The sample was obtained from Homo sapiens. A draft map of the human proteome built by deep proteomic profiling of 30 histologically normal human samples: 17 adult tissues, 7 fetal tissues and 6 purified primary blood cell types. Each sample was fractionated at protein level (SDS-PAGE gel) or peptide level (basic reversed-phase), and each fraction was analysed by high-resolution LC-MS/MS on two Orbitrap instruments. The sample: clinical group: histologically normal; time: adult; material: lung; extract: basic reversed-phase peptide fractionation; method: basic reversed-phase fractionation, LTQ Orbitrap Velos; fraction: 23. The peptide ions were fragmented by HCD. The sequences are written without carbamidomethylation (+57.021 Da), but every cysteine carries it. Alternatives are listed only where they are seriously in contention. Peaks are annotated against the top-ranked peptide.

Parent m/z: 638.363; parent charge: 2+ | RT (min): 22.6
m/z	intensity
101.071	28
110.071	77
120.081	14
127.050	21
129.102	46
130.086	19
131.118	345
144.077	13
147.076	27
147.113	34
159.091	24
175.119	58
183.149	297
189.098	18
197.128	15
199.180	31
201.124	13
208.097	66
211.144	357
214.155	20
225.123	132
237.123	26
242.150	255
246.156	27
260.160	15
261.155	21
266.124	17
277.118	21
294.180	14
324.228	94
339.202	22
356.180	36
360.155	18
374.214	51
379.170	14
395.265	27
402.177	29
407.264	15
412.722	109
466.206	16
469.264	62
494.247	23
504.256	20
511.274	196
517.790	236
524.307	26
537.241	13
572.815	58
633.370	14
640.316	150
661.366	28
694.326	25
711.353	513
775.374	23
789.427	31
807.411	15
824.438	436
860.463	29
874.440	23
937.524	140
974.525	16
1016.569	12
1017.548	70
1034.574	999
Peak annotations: y1 = 175.12, y2 = 246.16, y3 = 374.21, y4 = 511.27, y5 = 640.32, y6 = 711.35, y6 2+ = 356.18, y7 = 824.44, y7 2+ = 412.72, y8 = 937.52, y8 2+ = 469.26, y9 = 1034.57, y9 2+ = 517.79, b2 = 242.15, b3 = 339.20, y4-NH3 = 494.25, y6-NH3 = 694.33, y7-NH3 = 807.41, y9-H2O = 1016.57, y9-NH3 = 1017.55, y10-H2O 2+ = 572.82, b2-NH3 = 225.12, a2 = 214.16, internal-PL-CO = 183.15, internal-PL = 211.14, internal-HQ = 266.12, internal-PLI = 324.23, internal-PLIA = 395.27, internal-AEHQ = 466.21, internal-PLIAE = 524.31, internal-PLIAEH = 661.37, immonium Q = 101.07, immonium H = 110.07
Rank 1: LQPLIAEHQAR
Est. probability: 0.99
Runners-up: none
Cleavages seen: 9 of 10; Residues whose order the peaks leave open: L1-Q2